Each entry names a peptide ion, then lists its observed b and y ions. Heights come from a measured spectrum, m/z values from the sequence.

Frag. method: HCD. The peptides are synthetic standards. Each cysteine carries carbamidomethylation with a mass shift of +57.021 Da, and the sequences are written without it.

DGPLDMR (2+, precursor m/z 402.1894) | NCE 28
173.056,8 "b2"; 175.119,6 "y1"; 270.108,8 "b3"; 306.159,54 "y2"; 316.165,100 "y5 2+"; 344.676,9 "y6 2+"; 421.186,49 "y3"; 534.270,42 "y4"
631.323,21 "y5"; 688.345,1 "y6"

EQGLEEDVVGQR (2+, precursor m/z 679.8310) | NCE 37
175.119,34 "y1"; 258.108,18 "b2"; 303.178,8 "y2"; 315.130,18 "b3"; 360.199,71 "y3"; 428.214,1 "b4"; 459.267,54 "y4"; 558.336,82 "y5"
673.363,61 "y6"; 802.405,81 "y7"; 931.448,100 "y8"; 1044.532,17 "y9"; 1101.553,87 "y10"

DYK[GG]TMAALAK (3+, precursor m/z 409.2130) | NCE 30
147.113,49 "y1"; 201.639,2 "y4 2+"; 218.150,66 "y2"; 237.158,2 "y5 2+"; 261.121,4 "b3 2+"; 279.098,15 "b2"; 331.234,33 "y3"; 353.202,7 "y7 2+"
402.271,52 "y4"; 473.308,100 "y5"; 521.235,18 "b3"; 604.349,33 "y6"; 622.283,12 "b4"; 705.396,23 "y7"; 753.324,4 "b5"

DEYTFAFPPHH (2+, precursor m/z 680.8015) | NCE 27
156.077,46 "y1"; 245.077,27 "b2"; 293.136,7 "y2"; 390.188,10 "y3"; 408.140,10 "b3"; 487.241,100 "y4"; 509.188,13 "b4"; 558.767,3 "y9 2+"
634.310,32 "y5"; 705.347,24 "y6"; 727.293,9 "b6"; 852.415,32 "y7"; 874.362,3 "b7"; 953.463,19 "y8"; 1116.526,5 "y9"

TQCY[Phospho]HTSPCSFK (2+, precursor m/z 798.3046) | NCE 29
147.113,22 "y1"; 230.114,52 "b2"; 294.181,24 "y2"; 381.213,25 "y3"; 390.144,8 "b3"; 541.244,8 "y4"; 633.174,5 "b4"; 638.297,100 "y5"
683.751,99 "y10 2+"; 725.329,51 "y6"; 770.233,20 "b5"; 826.376,46 "y7"; 871.280,17 "b6"; 958.312,36 "b7"; 963.435,58 "y8"; 1206.465,28 "y9"
1215.396,8 "b9"; 1302.428,5 "b10"; 1366.496,52 "y10"

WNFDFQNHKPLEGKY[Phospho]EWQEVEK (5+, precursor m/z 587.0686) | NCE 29
147.113,57 "y1"; 276.155,46 "y2"; 301.130,21 "b2"; 316.666,8 "y5 2+"; 375.224,45 "y3"; 504.266,69 "y4"; 563.225,8 "b4"; 572.262,23 "y13 3+"
632.325,27 "y5"; 660.647,17 "y15 3+"; 688.300,53 "y10 2+"; 698.661,29 "y16 3+"; 741.347,25 "y17 3+"; 752.821,11 "y11 2+"; 767.337,13 "b17 3+"; 790.370,64 "y18 3+"
818.404,24 "y6"; 828.713,82 "y19 3+"; 857.890,100 "y13 2+"; 877.735,19 "y20 3+"; 921.937,12 "y14 2+"; 947.447,11 "y7"; 1190.477,14 "y8"

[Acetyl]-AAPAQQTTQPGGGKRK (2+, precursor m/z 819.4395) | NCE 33
282.145,17 "b3"; 303.214,5 "y2"; 353.182,6 "b4"; 481.241,6 "b5"; 609.299,9 "b6"; 678.871,8 "y13 2+"; 699.426,100 "y7"; 710.347,5 "b7"
727.397,87 "y14 2+"; 762.916,26 "y15 2+"; 827.485,18 "y8"; 928.532,25 "y9"; 1029.580,34 "y10"; 1157.639,28 "y11"; 1285.697,13 "y12"; 1356.734,9 "y13"
1453.787,8 "y14"

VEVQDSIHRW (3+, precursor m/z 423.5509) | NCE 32
205.097,7 "y1"; 229.118,44 "b2"; 249.632,7 "y3 2+"; 306.174,3 "y4 2+"; 328.187,2 "b3"; 349.690,8 "y5 2+"; 361.198,34 "y2"; 407.204,10 "y6 2+"
456.245,1 "b4"; 471.233,21 "y7 2+"; 498.257,76 "y3"; 520.767,18 "y8 2+"; 585.289,9 "y9 2+"; 611.341,24 "y4"; 698.373,60 "y5"; 813.400,100 "y6"
941.459,45 "y7"; 1040.527,1 "y8"

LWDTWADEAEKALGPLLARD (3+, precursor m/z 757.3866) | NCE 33
134.045,5 "y1"; 290.146,7 "y2"; 300.171,53 "b2"; 342.706,7 "y6 2+"; 361.183,19 "y3"; 371.216,3 "y7 2+"; 415.198,22 "b3"; 474.267,12 "y4"
516.245,7 "b4"; 527.324,7 "y10 2+"; 587.351,7 "y5"; 627.364,7 "y12 2+"; 684.404,40 "y6"; 691.886,11 "y13 2+"; 741.425,100 "y7"; 749.399,16 "y14 2+"
784.918,39 "y15 2+"; 854.509,49 "y8"; 877.957,36 "y16 2+"; 925.547,60 "y9"; 928.481,29 "y17 2+"; 985.995,67 "y18 2+"; 1053.641,26 "y10"; 1079.034,14 "y19 2+"
1182.684,15 "y11"; 1253.721,10 "y12"; 1382.764,5 "y13"; 1497.791,8 "y14"; 1568.828,6 "y15"

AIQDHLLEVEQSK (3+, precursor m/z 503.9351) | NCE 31
147.113,32 "y1"; 185.128,39 "b2"; 234.145,29 "y2"; 283.140,3 "b5 2+"; 362.203,13 "y3"; 491.246,38 "y4"; 541.796,44 "y9 2+"; 565.273,20 "b5"
590.314,62 "y5"; 599.309,28 "y10 2+"; 663.338,100 "y11 2+"; 678.357,21 "b6"; 719.357,68 "y6"; 719.880,28 "y12 2+"; 791.441,8 "b7"; 832.441,59 "y7"
920.484,9 "b8"; 945.525,28 "y8"; 1082.584,10 "y9"

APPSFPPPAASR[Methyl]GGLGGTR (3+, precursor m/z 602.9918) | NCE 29
169.097,14 "b2"; 266.150,2 "b3"; 353.182,2 "b4"; 500.250,7 "b5"; 557.310,2 "y12 2+"; 605.836,7 "y13 2+"; 654.363,75 "y14 2+"; 727.897,10 "y15 2+"
771.413,13 "y16 2+"; 819.939,100 "y17 2+"

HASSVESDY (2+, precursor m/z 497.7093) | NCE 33
182.081,100 "y1"; 209.103,62 "b2"; 296.135,16 "b3"; 297.108,28 "y2"; 383.167,24 "b4"; 482.236,45 "b5"; 611.278,38 "b6"; 698.310,8 "b7"
813.337,36 "b8"

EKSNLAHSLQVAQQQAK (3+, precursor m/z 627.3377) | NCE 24
147.113,9 "y1"; 218.150,9 "y2"; 258.145,4 "b2"; 337.185,4 "y6 2+"; 345.177,3 "b3"; 346.208,3 "y3"; 386.719,6 "y7 2+"; 390.704,6 "b7 2+"
434.220,9 "b8 2+"; 450.749,6 "y8 2+"; 474.267,9 "y4"; 490.762,16 "b9 2+"; 507.291,1 "y9 2+"; 550.807,3 "y10 2+"; 554.791,32 "b10 2+"; 602.326,28 "y5"
604.325,25 "b11 2+"; 619.336,21 "y11 2+"; 639.844,15 "b12 2+"; 643.341,4 "b6"; 654.855,18 "y12 2+"; 673.363,65 "y6"; 703.873,4 "b13 2+"; 711.397,6 "y13 2+"
767.902,3 "b14 2+"; 768.418,15 "y14 2+"; 772.431,47 "y7"; 780.400,4 "b7"; 811.934,100 "y15 2+"; 831.932,3 "b15 2+"; 867.432,9 "b8"; 900.490,26 "y8"
980.516,3 "b9"; 1013.574,6 "y9"; 1100.606,10 "y10"; 1108.575,1 "b10"